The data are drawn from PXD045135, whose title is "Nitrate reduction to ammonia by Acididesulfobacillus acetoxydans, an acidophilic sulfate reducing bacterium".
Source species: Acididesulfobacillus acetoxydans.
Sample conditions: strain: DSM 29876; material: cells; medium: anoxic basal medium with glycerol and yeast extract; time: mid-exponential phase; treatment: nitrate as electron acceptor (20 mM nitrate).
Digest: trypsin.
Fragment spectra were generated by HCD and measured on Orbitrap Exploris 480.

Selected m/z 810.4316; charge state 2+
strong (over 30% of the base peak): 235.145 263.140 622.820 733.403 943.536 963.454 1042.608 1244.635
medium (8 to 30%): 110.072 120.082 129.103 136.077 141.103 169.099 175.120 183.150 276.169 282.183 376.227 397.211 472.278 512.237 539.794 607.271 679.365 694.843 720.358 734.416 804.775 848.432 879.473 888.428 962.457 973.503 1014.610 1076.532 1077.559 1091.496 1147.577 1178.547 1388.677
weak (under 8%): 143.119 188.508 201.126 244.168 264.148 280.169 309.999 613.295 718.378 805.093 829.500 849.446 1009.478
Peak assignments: y1 at 175.120, y7 at 733.403, y8 at 848.432, y9 at 963.454, y10 at 1076.532, y11 at 1147.577, y12 at 1244.635, y12²⁺ at 622.820, y13²⁺ at 679.365, b2 at 263.140, b3 at 376.227, a2 at 235.145, internal-PA-CO at 141.103, internal-PA at 169.099, internal-LPA at 282.183, internal-PALD at 397.211, internal-PALDD at 512.237, imm. F at 120.082, imm. Y at 136.077
Peptide candidates:
1. VYLPALDDPFSGAVR [99%]
Elemental formula: C75H114N18O22
Error: +8.1 ppm
Explained intensity: 58%
Bond coverage: 8 of 14
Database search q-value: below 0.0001
From protein: Metallophosphoesterase (DEACI_0365, A0A8S0X6F9)
Residues: 119-133
Neutral mass: 1618.849 Da
Stretches of unproven order: V1-Y2, P9-V14
Looks chimeric with: VLVRVDFNVPLSEGGQITDDTR (3+, m/z 810.76): y2 at 276.169, y5 at 607.271, y6 at 720.358, b7 at 829.500, b8 at 943.536, y9 at 962.457, b9 at 1042.608, y10 at 1091.496, y13 at 1388.677